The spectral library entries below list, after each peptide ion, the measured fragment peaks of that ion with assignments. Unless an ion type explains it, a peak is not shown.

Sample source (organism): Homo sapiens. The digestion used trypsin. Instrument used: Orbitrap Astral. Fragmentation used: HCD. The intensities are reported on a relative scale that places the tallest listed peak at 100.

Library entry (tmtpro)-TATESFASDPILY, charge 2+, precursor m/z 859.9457
120.081 100 immonium F
136.075 30 immonium Y
295.165 61 y2+
300.118 37 int(SDP)
406.262 34 b1+
707.384 87 b4+
794.426 55 b5+
923.476 42 b6-H2O+
941.491 68 b6+
1012.527 37 b7+
1196.571 44 b9-H2O+
Conf.: 99%

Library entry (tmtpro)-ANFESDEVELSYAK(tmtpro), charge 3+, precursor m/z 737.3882
120.081 24 immonium F
136.075 33 immonium Y
332.108 25 int(ESD)
376.251 18 b1+
451.320 100 y1+
490.293 22 b2+
522.356 59 y2+
637.360 32 b3+
685.422 15 y3+
766.407 40 b4+
885.529 20 y5+
968.467 24 b6+
Conf.: 99%

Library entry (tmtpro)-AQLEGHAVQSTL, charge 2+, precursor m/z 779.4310
110.071 60 immonium H
216.097 9 int(QS)
228.134 9 int(VQ)
348.257 11 a1+
376.252 14 b1+
470.760 100 b6++
497.273 10 b7-H2O++
506.280 95 b7++
547.317 16 y5+
617.396 23 b3+
746.432 15 b4+
803.456 36 b5+
1011.555 23 b7+
1110.625 9 b8+
Conf.: 99%